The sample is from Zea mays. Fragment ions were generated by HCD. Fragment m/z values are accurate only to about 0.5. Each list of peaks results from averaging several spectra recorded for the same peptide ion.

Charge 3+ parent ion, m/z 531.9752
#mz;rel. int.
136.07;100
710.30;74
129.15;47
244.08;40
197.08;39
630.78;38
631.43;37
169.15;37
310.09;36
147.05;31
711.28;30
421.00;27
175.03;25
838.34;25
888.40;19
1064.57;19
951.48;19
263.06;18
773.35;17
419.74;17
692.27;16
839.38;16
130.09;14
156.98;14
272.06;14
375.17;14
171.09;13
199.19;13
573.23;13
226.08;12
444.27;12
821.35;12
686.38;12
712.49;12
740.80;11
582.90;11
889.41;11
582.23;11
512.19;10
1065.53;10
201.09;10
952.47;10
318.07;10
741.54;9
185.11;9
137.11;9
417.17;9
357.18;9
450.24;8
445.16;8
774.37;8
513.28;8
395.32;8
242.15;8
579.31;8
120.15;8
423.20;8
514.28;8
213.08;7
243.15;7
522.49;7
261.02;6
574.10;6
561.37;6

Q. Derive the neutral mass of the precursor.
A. With 1.00728 as the proton mass, (m/z − 1.00728) × 3 = 1592.904 Da.

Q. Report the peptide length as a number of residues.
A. Residues: 16.

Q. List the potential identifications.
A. IGYPVLIKPTHGGGGK (prob. 0.99)

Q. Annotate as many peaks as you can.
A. y1 147.05; y3 261.02; y4 318.07; y5 375.17; y6 512.19; y8 710.30; y9 838.34; y9 2+ 419.74; y10 951.48; y11 1064.57; y12 2+ 582.23; y13 2+ 630.78; y15 2+ 740.80; b2 171.09; y1-H2O 129.15; y3-NH3 244.08; y5-H2O 357.18; y8-H2O 692.27; y9-NH3 821.35; immonium Y 136.07; y8 isotope 711.28; y9 isotope 839.38; y10 isotope 952.47; y11 isotope 1065.53

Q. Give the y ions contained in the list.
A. y1, y3, y4, y5, y6, y8, y9, y10, y11, y12, y13 and y15.

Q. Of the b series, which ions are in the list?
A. b2.

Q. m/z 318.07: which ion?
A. m/z 318.07 is labelled y4, which refers to the last 4 residues (GGGK), charge 1+.